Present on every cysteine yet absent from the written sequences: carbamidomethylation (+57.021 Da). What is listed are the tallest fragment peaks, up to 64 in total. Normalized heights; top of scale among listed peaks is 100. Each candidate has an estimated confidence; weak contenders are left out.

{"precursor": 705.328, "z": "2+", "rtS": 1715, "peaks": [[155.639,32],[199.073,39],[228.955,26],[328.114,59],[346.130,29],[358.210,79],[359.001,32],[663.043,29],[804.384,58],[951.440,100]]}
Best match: ESELFDNIEDAK
Match confidence: 90%
Modifications: none; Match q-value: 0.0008; Observed mass: 1408.641 Da; Order not fixed by the main ion series: E1-E3, D6-K12
Peak assignments:
* 951.44 = y8
* 328.11 = b3-H2O
* 804.38 = y7
* 199.07 = b2-H2O
* 346.13 = b3

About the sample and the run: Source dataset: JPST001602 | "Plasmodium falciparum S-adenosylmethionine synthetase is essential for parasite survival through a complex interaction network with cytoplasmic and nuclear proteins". The sample: organism: Plasmodium falciparum; strain: NF54; extract: streptavidin pull-down of biotinylated proteins; method: nanoLC-MS/MS Orbitrap Exploris 480 DDA positive mode. For digestion, trypsin was used. Spectra were acquired by HCD fragmentation.